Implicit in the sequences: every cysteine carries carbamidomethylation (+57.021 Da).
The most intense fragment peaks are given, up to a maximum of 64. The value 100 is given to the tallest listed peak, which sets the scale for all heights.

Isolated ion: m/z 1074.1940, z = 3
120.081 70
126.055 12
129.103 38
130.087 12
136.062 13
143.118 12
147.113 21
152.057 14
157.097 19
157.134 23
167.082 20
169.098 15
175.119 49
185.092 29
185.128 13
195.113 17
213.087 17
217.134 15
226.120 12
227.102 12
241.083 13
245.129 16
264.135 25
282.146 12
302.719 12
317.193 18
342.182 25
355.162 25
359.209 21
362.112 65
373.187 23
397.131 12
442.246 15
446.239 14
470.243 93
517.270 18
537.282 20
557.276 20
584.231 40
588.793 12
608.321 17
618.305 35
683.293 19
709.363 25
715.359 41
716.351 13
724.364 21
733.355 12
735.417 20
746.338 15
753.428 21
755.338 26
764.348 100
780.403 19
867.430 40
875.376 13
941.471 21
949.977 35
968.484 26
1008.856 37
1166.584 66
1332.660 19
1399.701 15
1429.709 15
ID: GVGIQQGLPSSISPPFQPPS[Phospho]PTTSATASFQR
Confidence in the match: high
Close rivals: nothing close
Precursor mass error: +0.0 ppm; Explained intensity: 66%; Cleavages seen: 11 of 30; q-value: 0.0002; Protein's organism: Neurospora crassa
Ions assigned:
120.081 70 imm(F)
126.055 12 ?
129.103 38 a2
130.087 12 ?
136.062 13 ?
143.118 12 ?
147.113 21 ?
152.057 14 ?
157.097 19 b2
157.134 23 ?
167.082 20 PS-H2O internal
169.098 15 ?
175.119 49 y1
185.092 29 PS internal
185.128 13 ?
195.113 17 PP internal
213.087 17 ?
217.134 15 PF-CO internal
226.120 12 QP internal
227.102 12 ?
241.083 13 ?
245.129 16 PF internal
264.135 25 SPP-H2O internal
282.146 12 SPP internal
302.719 12 ?
317.193 18 ?
342.182 25 PPF internal
355.162 25 ?
359.209 21 ?
362.112 65 PPS[Phospho] internal
373.187 23 PFQ internal
397.131 12 ?
442.246 15 ?
446.239 14 ?
470.243 93 PPFQ internal
517.270 18 ?
537.282 20 y4
557.276 20 ?
584.231 40 ?
588.793 12 ?
608.321 17 y5
618.305 35 y12-H3PO4^2+
683.293 19 ?
709.363 25 y6
715.359 41 y14-H3PO4^2+
716.351 13 ?
724.364 21 ?
733.355 12 ?
735.417 20 b8-H2O
746.338 15 ?
753.428 21 b8
755.338 26 y14-H2O^2+
764.348 100 y14^2+
780.403 19 y7
867.430 40 y8
875.376 13 ?
941.471 21 ?
949.977 35 y18-H3PO4^2+
968.484 26 y9
1008.856 37 ?
1166.584 66 y11
1332.660 19 y13-H3PO4
1399.701 15 ?
1429.709 15 y14-H3PO4

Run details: The sample analysed here came from Neurospora crassa. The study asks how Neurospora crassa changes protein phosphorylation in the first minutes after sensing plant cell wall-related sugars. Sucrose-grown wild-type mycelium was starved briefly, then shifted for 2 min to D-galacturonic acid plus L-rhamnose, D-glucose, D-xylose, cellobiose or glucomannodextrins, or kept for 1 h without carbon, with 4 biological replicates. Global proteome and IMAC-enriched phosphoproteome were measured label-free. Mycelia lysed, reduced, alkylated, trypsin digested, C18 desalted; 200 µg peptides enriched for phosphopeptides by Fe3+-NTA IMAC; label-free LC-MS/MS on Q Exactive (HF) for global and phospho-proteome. Conditions of this sample: strain: FGSC 2489; genotype: wild type; medium: Vogel's salts, pre-grown on 2% sucrose; treatment: D-glucose; dose: 2 mM; time: 2 minute; extract: IMAC phosphopeptide enrichment. The proteins were cleaved with trypsin.